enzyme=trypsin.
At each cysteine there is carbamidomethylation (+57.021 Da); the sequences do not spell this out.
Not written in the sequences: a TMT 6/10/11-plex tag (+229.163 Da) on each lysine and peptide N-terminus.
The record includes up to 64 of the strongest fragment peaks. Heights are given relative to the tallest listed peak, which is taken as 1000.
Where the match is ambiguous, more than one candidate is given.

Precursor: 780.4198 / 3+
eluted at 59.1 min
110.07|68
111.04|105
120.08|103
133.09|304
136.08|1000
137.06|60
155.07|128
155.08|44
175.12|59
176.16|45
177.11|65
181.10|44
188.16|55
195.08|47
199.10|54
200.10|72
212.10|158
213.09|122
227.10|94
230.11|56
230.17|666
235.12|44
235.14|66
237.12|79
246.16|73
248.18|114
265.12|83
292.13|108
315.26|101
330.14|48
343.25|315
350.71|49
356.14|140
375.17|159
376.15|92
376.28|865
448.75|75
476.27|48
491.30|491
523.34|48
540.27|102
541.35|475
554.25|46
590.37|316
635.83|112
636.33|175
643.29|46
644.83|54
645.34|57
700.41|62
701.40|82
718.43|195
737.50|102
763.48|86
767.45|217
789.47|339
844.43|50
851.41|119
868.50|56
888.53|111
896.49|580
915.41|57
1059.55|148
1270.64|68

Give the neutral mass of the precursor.
2338.238 Da, the result of (m/z minus 1.00728) times 3.

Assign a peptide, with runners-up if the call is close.
LPTPEEYQTYVAQVDK [firm, 99%]

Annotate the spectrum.
136.08 -> Imm-Y, 200.10 -> internal-AQ, 212.10 -> internal-QT-H2O, 227.10 -> internal-PE, 230.11 -> internal-QT, 230.17 -> tag ion, 237.12 -> internal-TY-CO, 246.16 -> y(2)++, 265.12 -> internal-TY, 292.13 -> internal-YQ, 315.26 -> a(1), 343.25 -> b(1), 350.71 -> y(4)-H2O++, 356.14 -> internal-PEE, 376.28 -> y(1), 491.30 -> y(2), 523.34 -> b(3)-H2O, 541.35 -> b(3), 554.25 -> internal-PTPEE, 590.37 -> y(3), 700.41 -> y(4)-H2O, 701.40 -> y(4)-NH3, 718.43 -> y(4), 767.45 -> b(5), 789.47 -> y(5), 868.50 -> a(6), 888.53 -> y(6), 896.49 -> b(6), 1059.55 -> b(7), 1270.64 -> b(9)-H2O